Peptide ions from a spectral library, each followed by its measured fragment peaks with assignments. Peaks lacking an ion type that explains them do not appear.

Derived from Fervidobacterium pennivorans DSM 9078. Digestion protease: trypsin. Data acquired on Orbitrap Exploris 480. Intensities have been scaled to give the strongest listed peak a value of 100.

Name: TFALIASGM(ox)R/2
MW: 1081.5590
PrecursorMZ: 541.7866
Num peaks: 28
120.081 23 imm(F)
157.133 8 internal AL-CO
158.094 2 y1-NH3
175.119 7 y1
185.129 8 internal AL
199.180 5 internal LI-CO
219.113 5 internal FA
221.128 100 a2
227.174 2 internal LI
249.123 62 b2
298.213 2 internal ALI
302.150 4 b3-H2O
315.177 3 y3-CH4SO
320.160 57 b3
379.174 4 y3
402.209 9 y4-CH4SO
405.248 4 a4
415.233 2 b4-H2O
433.244 9 b4
466.206 13 y4
473.246 34 y5-CH4SO
537.243 36 y5
586.330 36 y6-CH4SO
650.327 27 y6
699.415 24 y7-CH4SO
763.412 15 y7
770.451 49 y8-CH4SO
834.449 27 y8
How sure: near certain, 99%

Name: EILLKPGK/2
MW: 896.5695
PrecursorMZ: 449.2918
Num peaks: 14
129.102 100 y1-H2O
130.086 24 y1-NH3
147.113 37 y1
204.134 7 y2
215.139 51 a2
243.133 12 b2
283.177 6 y3-H2O
301.187 62 y3
328.230 6 y6++
338.208 5 b3-H2O
429.282 22 y4
440.290 6 precursor-H2O++
542.367 17 y5
655.451 22 y6
How sure: near certain, 99%

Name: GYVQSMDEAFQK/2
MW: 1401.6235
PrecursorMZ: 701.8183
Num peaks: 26
120.081 14 imm(F)
129.102 20 y1-H2O
130.086 8 y1-NH3
136.076 47 imm(Y)
147.113 20 y1
193.097 94 a2
216.098 10 internal QS
221.092 100 b2
228.134 39 internal VQ
257.161 12 y2-H2O
258.146 18 y2-NH3
275.171 18 y2
316.115 17 internal DEA
320.161 26 b3
422.241 25 y3
493.276 23 y4
533.233 19 y9-H2O++
622.319 23 y5
720.319 6 y6-NH3
737.344 29 y6
868.392 22 y7
955.419 98 y8
1065.471 8 y9-H2O
1066.448 38 y9-NH3
1083.467 30 y9
1182.549 10 y10
How sure: near certain, 99%